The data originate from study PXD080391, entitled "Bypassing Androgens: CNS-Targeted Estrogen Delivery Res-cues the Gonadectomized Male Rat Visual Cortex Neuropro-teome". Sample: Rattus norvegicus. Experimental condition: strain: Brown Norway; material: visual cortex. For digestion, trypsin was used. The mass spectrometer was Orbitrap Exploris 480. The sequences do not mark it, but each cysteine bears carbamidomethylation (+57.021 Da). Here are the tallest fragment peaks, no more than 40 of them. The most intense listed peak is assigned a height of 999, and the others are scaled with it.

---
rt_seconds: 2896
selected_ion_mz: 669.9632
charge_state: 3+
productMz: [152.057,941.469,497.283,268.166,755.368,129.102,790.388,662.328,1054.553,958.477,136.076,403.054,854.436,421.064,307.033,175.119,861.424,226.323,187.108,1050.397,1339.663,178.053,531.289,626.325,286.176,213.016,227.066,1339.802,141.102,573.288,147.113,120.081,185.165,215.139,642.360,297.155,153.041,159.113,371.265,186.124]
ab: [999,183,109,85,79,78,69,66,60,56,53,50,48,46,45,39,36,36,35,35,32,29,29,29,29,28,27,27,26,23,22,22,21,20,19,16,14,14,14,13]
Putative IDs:
* TDDKICDSDPAQMENIR	good
Modifications: only the fixed ones
Theoretical neutral mass: 2006.8674 Da
Mass error: +0.2 ppm
Bond coverage: 7 of 16
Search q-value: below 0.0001
Residues the ladder does not order: T1-I5, C6-D9, E14-I16
Annotation: 790.388 is y(6), 662.328 is y(5), 958.477 is y(8), 175.119 is y(1), 861.424 is y(7), 1050.397 is b(9), 531.289 is y(4), 573.288 is b(5), 297.155 is PAQ internal
Probably co-isolated: VSVISVEEPPQR (2+, m/z 670.36): 187.108 is b(2), 286.176 is b(3), 497.283 is y(4), 626.325 is y(5), 755.368 is y(6), 854.436 is y(7), 941.469 is y(8), 1054.553 is y(9)